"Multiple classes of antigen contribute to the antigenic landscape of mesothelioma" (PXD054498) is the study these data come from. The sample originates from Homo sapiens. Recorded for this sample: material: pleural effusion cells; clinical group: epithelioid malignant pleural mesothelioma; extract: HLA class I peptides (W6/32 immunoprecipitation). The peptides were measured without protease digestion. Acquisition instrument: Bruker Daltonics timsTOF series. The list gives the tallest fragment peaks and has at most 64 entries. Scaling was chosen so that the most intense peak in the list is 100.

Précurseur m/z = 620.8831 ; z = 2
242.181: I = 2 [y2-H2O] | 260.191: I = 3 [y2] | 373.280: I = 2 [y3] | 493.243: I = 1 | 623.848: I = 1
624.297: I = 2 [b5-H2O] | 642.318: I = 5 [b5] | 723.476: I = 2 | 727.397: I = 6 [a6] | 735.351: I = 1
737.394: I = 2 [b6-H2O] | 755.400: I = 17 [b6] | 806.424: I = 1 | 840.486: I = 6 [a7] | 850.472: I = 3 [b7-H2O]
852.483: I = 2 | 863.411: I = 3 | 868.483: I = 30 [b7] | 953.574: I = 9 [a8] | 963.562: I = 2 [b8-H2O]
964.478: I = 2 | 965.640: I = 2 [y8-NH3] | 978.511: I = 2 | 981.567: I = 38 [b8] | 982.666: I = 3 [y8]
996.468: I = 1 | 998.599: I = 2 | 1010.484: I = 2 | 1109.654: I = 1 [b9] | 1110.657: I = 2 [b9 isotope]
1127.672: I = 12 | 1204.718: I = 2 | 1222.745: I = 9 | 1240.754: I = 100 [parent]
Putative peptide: EEIRNIILKL
Match probability: 99%
Alternatives: -
PTMs: none
Molecular formula: C56H101N15O16
Mass error: -2.8 ppm
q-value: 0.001
Protein match: Sentrin-specific protease 6 (SENP6, Q9GZR1)
Residues: 1069-1078
Taxon: Homo sapiens
Order taken from the database: I3-N5
Likely also present: TYQRWQFTL, 2+, precursor 621.81. Ions: b5 735.351 | b6 863.411 | y7 978.511 | b7 1010.484